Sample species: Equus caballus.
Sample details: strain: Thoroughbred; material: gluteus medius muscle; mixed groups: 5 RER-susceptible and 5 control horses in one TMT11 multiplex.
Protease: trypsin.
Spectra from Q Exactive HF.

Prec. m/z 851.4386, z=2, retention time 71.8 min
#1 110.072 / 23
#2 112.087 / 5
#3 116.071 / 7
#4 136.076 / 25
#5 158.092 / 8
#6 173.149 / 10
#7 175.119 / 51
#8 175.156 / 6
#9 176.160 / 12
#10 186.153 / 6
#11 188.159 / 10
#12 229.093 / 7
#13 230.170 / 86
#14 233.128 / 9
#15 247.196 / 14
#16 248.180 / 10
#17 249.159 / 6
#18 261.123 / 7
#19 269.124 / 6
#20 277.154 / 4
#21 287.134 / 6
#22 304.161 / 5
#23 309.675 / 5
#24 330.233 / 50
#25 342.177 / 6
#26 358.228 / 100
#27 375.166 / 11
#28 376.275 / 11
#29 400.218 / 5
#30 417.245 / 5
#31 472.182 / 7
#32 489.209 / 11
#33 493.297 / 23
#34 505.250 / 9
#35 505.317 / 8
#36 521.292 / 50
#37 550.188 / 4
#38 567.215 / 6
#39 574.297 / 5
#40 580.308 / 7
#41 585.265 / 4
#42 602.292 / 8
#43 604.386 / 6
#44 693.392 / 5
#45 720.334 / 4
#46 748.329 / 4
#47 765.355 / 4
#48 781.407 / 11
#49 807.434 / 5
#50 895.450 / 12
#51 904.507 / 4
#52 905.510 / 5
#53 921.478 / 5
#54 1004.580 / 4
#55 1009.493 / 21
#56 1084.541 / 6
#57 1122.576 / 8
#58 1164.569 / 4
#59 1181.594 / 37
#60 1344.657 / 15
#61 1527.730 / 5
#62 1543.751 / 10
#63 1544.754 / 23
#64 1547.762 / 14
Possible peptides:
1) (+229.16)-QYMK(+229.16)EEEMR (confidence 0.80)
Observed mass: 1700.863 Da
Labelled peaks: [(358.228, "b1"), (230.170, "tag ion"), (175.119, "y1"), (330.233, "a1"), (521.292, "b2"), (1181.594, "y7"), (136.076, "Imm-Y"), (493.297, "a2"), (1344.657, "y8"), (781.407, "internal YMK(+229.16)E"), (158.092, "y1-NH3"), (112.087, "Imm-R-NH3"), (1527.730, "b8"), (1164.569, "y7-NH3")]